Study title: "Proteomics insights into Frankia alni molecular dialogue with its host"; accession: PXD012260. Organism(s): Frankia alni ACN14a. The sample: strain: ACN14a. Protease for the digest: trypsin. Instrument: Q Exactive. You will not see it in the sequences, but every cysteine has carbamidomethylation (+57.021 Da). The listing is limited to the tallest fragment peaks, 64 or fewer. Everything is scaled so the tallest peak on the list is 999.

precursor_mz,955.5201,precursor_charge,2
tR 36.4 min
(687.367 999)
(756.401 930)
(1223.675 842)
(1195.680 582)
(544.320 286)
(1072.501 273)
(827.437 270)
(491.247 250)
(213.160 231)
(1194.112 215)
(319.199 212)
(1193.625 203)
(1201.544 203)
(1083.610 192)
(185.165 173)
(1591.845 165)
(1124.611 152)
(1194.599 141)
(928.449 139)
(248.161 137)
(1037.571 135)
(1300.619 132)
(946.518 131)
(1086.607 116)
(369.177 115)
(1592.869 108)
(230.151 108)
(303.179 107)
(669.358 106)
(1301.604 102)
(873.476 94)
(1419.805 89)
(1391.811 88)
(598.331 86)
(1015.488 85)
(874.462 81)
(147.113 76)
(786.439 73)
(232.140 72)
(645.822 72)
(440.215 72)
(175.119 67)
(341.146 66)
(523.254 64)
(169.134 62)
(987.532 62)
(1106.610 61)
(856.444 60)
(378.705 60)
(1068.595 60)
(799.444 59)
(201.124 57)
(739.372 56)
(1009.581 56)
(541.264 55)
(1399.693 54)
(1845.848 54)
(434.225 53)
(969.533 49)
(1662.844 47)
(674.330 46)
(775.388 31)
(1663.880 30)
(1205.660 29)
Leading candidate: GAVVRDTGAPISVPVGDATK
Confidence: secure, 99%
PTMs: none
Mass error: -0.7 ppm
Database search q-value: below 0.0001
Protein match: ATP synthase subunit beta (atpD, Q0RDB4)
Residues whose order the peaks leave open: G1-D6, T7-G8, P10-I11, P14-V15
Assigned peaks: 687.367 is y7; 756.401 is b8; 1223.675 is b13; 1195.680 is a13; 827.437 is b9; 491.247 is y5; 319.199 is y3; 1083.610 is y11; 1591.845 is b17; 1124.611 is b12; 248.161 is y2; 1037.571 is b11; 946.518 is parent-H2O++; 369.177 is int. PVGD; 230.151 is y2-H2O; 669.358 is y7-H2O; 873.476 is y9; 1419.805 is b15; 1391.811 is a15; 598.331 is b6; 147.113 is y1; 786.439 is y8; 440.215 is int. PVGDA; 856.444 is y9-NH3; 799.444 is a9; 201.124 is int. IS; 739.372 is b8-NH3; 1009.581 is a11; 541.264 is int. PVGDAT; 434.225 is y4; 969.533 is y10-NH3; 1205.660 is b13-H2O